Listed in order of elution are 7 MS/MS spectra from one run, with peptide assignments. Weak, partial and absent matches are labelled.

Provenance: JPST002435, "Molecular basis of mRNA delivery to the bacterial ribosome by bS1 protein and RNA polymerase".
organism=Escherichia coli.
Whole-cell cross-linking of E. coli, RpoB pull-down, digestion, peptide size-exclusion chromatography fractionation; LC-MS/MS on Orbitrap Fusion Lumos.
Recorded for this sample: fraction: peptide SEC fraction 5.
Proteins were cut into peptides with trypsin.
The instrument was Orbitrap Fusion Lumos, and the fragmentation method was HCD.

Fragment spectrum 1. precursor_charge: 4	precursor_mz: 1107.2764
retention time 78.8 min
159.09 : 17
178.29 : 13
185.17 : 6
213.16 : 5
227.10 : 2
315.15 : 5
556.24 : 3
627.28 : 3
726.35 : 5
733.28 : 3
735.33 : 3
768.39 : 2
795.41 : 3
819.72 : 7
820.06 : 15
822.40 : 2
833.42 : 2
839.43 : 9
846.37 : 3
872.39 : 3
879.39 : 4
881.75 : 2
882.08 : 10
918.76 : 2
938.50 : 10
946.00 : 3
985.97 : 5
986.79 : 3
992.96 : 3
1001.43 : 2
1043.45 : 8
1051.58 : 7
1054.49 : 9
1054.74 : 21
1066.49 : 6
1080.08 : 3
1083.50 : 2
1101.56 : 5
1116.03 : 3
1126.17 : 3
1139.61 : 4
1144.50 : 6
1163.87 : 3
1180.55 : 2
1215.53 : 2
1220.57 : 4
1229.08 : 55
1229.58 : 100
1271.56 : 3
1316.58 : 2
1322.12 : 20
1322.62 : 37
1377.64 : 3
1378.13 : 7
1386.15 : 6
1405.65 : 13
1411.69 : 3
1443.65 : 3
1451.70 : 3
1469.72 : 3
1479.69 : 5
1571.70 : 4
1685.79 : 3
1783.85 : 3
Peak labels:
* 735.33 = y5
* 872.39 = y6 +H
* 1001.43 = y7 +E
* 1271.56 = y10 +GNV
* 1443.65 = y12 +TA
* 1571.70 = y13 +Q
* 992.96 = y16²⁺ +NWL
* 1066.49 = y17²⁺ +F
* 1116.03 = y18²⁺ +V
* 1180.55 = y19²⁺ +E
* 1229.08 = y20²⁺ +P
* 819.72 = y20³⁺
* 1322.12 = y21²⁺ +W
* 881.75 = y21³⁺
* 1386.15 = y22²⁺ +Q
* 213.16 = b2 +VL
* 768.39 = b7
* 839.43 = b8 +A
* 938.50 = b9 +V
* 1051.58 = b10 +I
* 1469.72 = b14
* 1783.85 = b16 +WQ
* 627.28 = y10-H2O²⁺
* 1220.57 = y20-NH3²⁺
* 1377.64 = y22-NH3²⁺
* 822.40 = b8-NH3
* 1451.70 = b14-H2O
* 185.17 = a2
* 556.24 = internal PDNTQ
* 159.09 = imm. W
* 820.06 = y20³⁺ iso1
* 1229.58 = y20²⁺ iso1
* 1322.62 = y21²⁺ iso1
* 1378.13 = y22-NH3²⁺ iso1
Candidate: VLPDNTQAVIDESSWQWPEVFNWLQTAGNVEHHEMYR
Match probability: 99%
Mass error: +4.9 ppm
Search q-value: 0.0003
Organism: Escherichia coli

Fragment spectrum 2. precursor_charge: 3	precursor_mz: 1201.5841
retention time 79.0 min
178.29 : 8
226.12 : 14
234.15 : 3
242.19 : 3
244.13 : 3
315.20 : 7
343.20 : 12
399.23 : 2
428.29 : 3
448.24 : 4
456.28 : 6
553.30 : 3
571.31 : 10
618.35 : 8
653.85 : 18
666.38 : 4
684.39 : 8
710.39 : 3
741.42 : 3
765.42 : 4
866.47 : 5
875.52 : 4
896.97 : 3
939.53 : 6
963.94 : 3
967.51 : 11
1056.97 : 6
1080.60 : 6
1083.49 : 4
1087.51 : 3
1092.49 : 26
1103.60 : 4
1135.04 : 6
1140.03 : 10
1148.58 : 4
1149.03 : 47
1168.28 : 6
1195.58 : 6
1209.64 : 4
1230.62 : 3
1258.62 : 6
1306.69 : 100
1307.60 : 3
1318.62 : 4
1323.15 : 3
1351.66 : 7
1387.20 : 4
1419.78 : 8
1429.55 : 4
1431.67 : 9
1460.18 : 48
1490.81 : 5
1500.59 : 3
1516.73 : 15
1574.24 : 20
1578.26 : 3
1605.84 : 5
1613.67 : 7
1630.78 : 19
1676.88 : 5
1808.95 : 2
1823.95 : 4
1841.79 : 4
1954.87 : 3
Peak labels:
* 234.15 = y2 +SK
* 448.24 = y4 +DV
* 618.35 = y6 +GL
* 765.42 = y7 +F
* 866.47 = y8 +T
* 967.51 = y9 +T
* 1080.60 = y10 +I
* 1209.64 = y11 +E
* 1306.69 = y12 +P
* 653.85 = y12²⁺
* 1419.78 = y13 +L
* 710.39 = y13²⁺
* 1490.81 = y14 +A
* 1605.84 = y15 +D
* 1676.88 = y16 +A
* 1823.95 = y17 +F
* 1148.58 = y21²⁺
* 1258.62 = y23²⁺ +GY
* 1323.15 = y24²⁺ +E
* 1351.66 = y25²⁺ +G
* 1431.67 = y26²⁺ +C(cam)
* 1460.18 = y27²⁺ +G
* 1516.73 = y28²⁺ +I
* 1574.24 = y29²⁺ +D
* 1630.78 = y30²⁺ +L
* 244.13 = b3 +ATA
* 343.20 = b4 +V
* 456.28 = b5 +L
* 571.31 = b6 +D
* 684.39 = b7 +I
* 741.42 = b8 +G
* 1087.51 = b11 +C(cam)GE
* 1307.60 = b13 +GY
* 963.94 = b18²⁺
* 1056.97 = b20²⁺ +AD
* 1092.49 = b21²⁺ +A
* 1149.03 = b22²⁺ +L
* 1318.62 = b25²⁺ +PEI
* 1578.26 = b30²⁺
* 315.20 = y3-H2O
* 226.12 = b3-H2O
* 553.30 = b6-H2O
* 666.38 = b7-H2O
* 1083.49 = b21-H2O²⁺
* 1140.03 = b22-H2O²⁺
* 428.29 = a5
* 1195.58 = prec-H2O³⁺
* 399.23 = internal AVLD
Candidate: ATAVLDIGC(cam)GEGYYTHAFADALPEITTFGLDVSK
Match probability: 99%
Mass error: +0.5 ppm
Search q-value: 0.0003
Organism: Escherichia coli

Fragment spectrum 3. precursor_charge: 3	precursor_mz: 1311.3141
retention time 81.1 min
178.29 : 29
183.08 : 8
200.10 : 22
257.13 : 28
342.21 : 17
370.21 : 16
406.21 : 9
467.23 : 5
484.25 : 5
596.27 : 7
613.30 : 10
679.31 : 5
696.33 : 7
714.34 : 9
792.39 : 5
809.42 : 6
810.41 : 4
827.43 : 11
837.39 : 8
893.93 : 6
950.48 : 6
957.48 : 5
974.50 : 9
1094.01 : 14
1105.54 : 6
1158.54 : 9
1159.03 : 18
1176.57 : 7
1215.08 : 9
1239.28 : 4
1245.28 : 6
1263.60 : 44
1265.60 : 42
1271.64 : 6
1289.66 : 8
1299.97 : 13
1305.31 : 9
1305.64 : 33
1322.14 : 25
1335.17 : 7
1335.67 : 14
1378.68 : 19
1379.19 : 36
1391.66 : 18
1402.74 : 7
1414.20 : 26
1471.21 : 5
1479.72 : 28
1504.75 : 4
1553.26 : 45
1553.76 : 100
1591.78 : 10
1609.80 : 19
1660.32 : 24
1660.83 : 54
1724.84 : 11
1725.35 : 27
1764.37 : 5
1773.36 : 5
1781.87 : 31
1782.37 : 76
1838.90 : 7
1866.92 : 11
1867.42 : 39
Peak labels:
* 406.21 = y4
* 837.39 = y8
* 950.48 = y9 +L
* 1263.60 = y12 +PSE
* 1391.66 = y13 +Q
* 696.33 = y13²⁺
* 1504.75 = y14 +I
* 1591.78 = y15 +S
* 1094.01 = y20²⁺
* 1158.54 = y21²⁺ +E
* 1215.08 = y22²⁺ +L
* 1265.60 = y23²⁺ +T
* 1322.14 = y24²⁺ +I
* 1378.68 = y25²⁺ +L
* 1414.20 = y26²⁺ +A
* 1479.72 = y27²⁺ +M
* 1553.26 = y28²⁺ +F
* 1609.80 = y29²⁺ +L
* 1660.32 = y30²⁺ +T
* 1724.84 = y31²⁺ +E
* 1781.87 = y32²⁺ +N
* 1866.92 = y34²⁺ +GI
* 200.10 = b2 +AQ
* 257.13 = b3 +G
* 370.21 = b4 +I
* 484.25 = b5 +N
* 613.30 = b6 +E
* 714.34 = b7 +T
* 827.43 = b8 +L
* 974.50 = b9 +F
* 1105.54 = b10 +M
* 1176.57 = b11 +A
* 1289.66 = b12 +L
* 1402.74 = b13 +I
* 1335.17 = b24²⁺
* 1471.21 = y27-NH3²⁺
* 1773.36 = y32-NH3²⁺
* 183.08 = b2-NH3
* 467.23 = b5-NH3
* 596.27 = b6-NH3
* 809.42 = b8-H2O
* 810.41 = b8-NH3
* 957.48 = b9-NH3
* 1271.64 = b12-H2O
* 342.21 = a4
* 1305.31 = prec-H2O³⁺
* 1305.64 = prec-NH3³⁺
* 1159.03 = y21²⁺ iso1
* 1335.67 = b24²⁺ iso1
* 1379.19 = y25²⁺ iso1
* 1553.76 = y28²⁺ iso1
* 1660.83 = y30²⁺ iso1
* 1725.35 = y31²⁺ iso1
* 1782.37 = y32²⁺ iso1
* 1867.42 = y34²⁺ iso1
Candidate: AQGINETLFMALITLESQENHSIQPSELSC(cam)ALGSSR
Match probability: 99%
Mass error: +2.9 ppm
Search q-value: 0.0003
Organism: Escherichia coli

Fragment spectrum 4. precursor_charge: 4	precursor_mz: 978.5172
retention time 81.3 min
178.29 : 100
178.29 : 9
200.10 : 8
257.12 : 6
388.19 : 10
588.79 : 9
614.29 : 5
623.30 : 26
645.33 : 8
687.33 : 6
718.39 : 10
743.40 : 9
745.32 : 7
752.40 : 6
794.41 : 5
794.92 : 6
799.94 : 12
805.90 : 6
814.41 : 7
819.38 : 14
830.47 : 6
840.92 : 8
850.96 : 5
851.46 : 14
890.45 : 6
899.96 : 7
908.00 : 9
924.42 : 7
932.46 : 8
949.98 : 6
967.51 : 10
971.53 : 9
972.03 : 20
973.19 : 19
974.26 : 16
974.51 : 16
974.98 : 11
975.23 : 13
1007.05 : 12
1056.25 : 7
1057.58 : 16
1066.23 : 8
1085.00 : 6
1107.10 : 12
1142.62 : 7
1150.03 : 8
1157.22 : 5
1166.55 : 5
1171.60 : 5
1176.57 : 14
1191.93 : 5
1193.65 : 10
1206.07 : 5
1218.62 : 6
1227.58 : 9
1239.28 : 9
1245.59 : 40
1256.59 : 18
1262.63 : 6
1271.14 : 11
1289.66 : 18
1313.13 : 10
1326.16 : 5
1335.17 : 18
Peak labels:
* 718.39 = y7
* 1218.62 = y11
* 1289.66 = y12 +A
* 645.33 = y12²⁺
* 794.41 = y15²⁺ +AQV
* 850.96 = y16²⁺ +I
* 971.53 = y18²⁺ +QI
* 1007.05 = y19²⁺ +A
* 1057.58 = y20²⁺ +T
* 1107.10 = y21²⁺ +V
* 1142.62 = y22²⁺ +A
* 1056.25 = y31³⁺
* 745.32 = b7
* 814.41 = b16²⁺
* 949.98 = b19²⁺ +AVT
* 805.90 = b16-NH3²⁺
* 840.92 = b17-H2O²⁺
* 890.45 = b18-H2O²⁺
* 974.26 = prec-NH3⁴⁺
* 794.92 = y15²⁺ iso1
* 974.51 = prec-NH3⁴⁺ iso1
Candidate: MGNAEIEPPKSISTATAVTAQIIAQVASHIYGGTTINR
Match probability: 90%
Mass error: +3.5 ppm
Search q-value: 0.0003
Organism: Escherichia coli

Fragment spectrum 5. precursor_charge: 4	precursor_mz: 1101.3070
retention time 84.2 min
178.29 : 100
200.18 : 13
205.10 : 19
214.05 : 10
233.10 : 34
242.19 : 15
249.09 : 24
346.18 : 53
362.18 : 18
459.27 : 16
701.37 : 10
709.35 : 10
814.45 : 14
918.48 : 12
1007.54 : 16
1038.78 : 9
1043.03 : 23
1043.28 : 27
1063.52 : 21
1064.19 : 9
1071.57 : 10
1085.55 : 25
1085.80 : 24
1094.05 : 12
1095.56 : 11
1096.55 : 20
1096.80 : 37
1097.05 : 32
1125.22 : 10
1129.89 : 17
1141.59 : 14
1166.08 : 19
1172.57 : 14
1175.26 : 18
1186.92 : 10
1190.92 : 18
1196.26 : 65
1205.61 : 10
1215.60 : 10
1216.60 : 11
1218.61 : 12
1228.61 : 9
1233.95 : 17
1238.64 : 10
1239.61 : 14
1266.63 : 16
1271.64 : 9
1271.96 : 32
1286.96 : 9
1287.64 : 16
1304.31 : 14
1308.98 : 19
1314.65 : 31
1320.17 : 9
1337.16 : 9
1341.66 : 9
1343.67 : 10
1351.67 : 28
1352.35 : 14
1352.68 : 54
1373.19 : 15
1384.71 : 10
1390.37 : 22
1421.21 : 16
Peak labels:
* 1043.28 = y35⁴⁺
* 233.10 = b2 +TM
* 346.18 = b3 +L
* 459.27 = b4 +L
* 701.37 = b6 +QN
* 814.45 = b7 +I
* 1215.60 = b21²⁺
* 205.10 = a2
* 1096.80 = prec-H2O⁴⁺
* 1097.05 = prec-NH3⁴⁺
Candidate: TMLLQNIAQSIAYNHPDC(cam)VLM(ox)VLLIDERPEEVTEM(ox)QR
Match probability: 60%

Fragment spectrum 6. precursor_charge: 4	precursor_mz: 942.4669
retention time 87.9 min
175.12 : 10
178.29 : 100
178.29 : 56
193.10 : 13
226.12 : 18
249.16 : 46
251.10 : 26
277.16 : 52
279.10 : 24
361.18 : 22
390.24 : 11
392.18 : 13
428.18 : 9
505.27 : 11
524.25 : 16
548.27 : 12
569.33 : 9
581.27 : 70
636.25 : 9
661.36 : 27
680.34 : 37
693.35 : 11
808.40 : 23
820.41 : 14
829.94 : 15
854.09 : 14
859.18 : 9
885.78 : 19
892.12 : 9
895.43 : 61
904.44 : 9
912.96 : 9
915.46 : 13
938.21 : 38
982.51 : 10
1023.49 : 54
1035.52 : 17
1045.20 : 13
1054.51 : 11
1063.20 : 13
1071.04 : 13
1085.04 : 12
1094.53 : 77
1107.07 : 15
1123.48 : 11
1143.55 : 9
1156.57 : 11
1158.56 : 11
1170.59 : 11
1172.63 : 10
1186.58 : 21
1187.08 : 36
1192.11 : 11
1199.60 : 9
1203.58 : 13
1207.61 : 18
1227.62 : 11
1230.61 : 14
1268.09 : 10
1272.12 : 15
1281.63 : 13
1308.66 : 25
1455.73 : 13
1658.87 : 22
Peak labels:
* 175.12 = y1 +R
* 361.18 = y3 +AD
* 524.25 = y4 +Y
* 581.27 = y5 +G
* 680.34 = y6 +V
* 808.40 = y7 +Q
* 895.43 = y8 +S
* 1023.49 = y9 +Q
* 1094.53 = y10 +A
* 1207.61 = y11 +I
* 1308.66 = y12 +T
* 1455.73 = y13 +F
* 277.16 = b2 +YL
* 390.24 = b3 +L
* 505.27 = b4 +D
* 661.36 = b6 +GV
* 1035.52 = b19²⁺
* 1156.57 = b21²⁺ +NQ
* 1272.12 = b23-NH3²⁺
* 249.16 = a2
* 938.21 = prec-NH3⁴⁺
Candidate: YLLDGVIALVDAVHADEQM(ox)NQFTIAQSQVGYADR
Match probability: 99%
Mass error: +2.0 ppm
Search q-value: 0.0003
Organism: Escherichia coli

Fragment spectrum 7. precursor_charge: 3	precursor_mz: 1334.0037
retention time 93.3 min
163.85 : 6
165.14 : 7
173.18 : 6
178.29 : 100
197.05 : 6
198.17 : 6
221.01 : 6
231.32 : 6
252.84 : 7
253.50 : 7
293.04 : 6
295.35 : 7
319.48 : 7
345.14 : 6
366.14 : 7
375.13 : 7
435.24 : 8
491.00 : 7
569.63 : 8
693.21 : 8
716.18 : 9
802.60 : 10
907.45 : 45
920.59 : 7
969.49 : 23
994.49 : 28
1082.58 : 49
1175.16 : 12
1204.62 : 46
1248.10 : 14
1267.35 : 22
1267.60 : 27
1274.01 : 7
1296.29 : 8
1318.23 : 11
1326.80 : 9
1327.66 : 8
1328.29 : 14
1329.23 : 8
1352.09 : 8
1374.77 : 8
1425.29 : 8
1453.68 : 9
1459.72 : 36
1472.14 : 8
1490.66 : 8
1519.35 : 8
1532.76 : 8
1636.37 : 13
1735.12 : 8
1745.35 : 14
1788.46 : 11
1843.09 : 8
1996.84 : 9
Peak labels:
* 907.45 = y8
* 994.49 = y9 +S
* 1204.62 = y11 +PL
* 1532.76 = y14 +AEQ
* 1459.72 = y27²⁺
* 969.49 = b10
* 1082.58 = b11 +L
Candidate: GDLLLAADEALPAVQSASVDVVWM(ox)AEQPLSPGQSYDIK
Match probability: 60%